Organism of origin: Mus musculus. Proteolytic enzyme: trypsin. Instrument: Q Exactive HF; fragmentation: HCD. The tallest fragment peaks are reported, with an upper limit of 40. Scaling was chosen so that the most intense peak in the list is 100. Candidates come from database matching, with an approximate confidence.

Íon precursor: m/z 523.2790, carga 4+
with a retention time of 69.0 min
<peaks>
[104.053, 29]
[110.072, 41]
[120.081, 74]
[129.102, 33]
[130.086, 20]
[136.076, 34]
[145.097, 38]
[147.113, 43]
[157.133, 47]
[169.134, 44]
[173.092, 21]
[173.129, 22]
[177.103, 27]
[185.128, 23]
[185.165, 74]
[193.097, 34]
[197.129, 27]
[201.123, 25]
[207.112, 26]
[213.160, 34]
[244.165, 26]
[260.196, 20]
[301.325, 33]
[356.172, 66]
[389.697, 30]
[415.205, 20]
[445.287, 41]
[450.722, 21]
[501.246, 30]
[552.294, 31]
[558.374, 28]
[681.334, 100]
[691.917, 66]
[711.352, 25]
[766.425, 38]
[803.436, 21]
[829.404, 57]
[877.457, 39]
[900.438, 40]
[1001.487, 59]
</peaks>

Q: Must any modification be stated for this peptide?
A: Modifications to report: none.

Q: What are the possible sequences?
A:
#1 AFHPVEPVLVTASEDHTLK, almost certain, 99%

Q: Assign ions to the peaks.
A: [(681.334, "b_6"), (185.165, "int. VL-CO"), (120.081, "imm(F)"), (356.172, "b_3"), (1001.487, "y_9"), (829.404, "y_7"), (169.134, "int. PV-CO"), (147.113, "y_1"), (110.072, "imm(H)"), (900.438, "y_8"), (877.457, "b_8"), (145.097, "int. TA-CO"), (213.160, "int. VL"), (129.102, "y_1-H2O"), (552.294, "b_5"), (389.697, "b_7 2+"), (501.246, "y_9 2+"), (197.129, "int. PV"), (201.123, "int. VT"), (173.129, "int. VT-CO"), (173.092, "int. TA"), (450.722, "y_8 2+"), (130.086, "y_1-NH3"), (260.196, "y_2"), (415.205, "y_7 2+")]